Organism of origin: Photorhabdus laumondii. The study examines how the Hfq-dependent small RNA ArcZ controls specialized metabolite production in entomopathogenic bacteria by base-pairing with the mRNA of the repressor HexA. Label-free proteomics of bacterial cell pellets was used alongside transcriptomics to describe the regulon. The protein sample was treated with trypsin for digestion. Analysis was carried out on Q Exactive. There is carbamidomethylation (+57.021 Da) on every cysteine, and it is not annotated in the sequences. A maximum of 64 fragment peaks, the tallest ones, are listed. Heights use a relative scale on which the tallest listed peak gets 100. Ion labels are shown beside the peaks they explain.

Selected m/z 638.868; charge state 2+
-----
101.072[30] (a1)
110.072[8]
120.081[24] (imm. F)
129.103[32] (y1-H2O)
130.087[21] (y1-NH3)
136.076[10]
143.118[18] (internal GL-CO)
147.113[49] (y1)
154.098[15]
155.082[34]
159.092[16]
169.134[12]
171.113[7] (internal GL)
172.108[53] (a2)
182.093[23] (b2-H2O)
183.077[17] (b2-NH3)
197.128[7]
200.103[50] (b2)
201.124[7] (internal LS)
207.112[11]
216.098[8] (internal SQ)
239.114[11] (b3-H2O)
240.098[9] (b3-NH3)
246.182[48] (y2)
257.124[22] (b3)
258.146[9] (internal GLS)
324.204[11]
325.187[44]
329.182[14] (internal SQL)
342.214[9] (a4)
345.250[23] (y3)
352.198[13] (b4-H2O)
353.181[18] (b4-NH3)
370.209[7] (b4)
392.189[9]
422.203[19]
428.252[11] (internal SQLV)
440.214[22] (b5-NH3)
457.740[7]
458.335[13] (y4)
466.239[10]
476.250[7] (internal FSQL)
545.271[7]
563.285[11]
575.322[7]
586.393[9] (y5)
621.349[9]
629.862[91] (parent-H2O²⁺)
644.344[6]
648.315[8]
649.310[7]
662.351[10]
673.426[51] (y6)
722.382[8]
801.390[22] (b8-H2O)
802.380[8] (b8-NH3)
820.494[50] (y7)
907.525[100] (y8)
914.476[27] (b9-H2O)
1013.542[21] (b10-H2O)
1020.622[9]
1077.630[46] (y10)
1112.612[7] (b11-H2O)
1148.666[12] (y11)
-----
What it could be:
1. QAGLSFSQLVVK (99%)
Molecular formula: C58H97N15O17 | Share of listed intensity explained: 78% | Backbone bonds with an ion: 11 of 11 | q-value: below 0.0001 | Species: Photorhabdus laumondii | Order taken from the database: none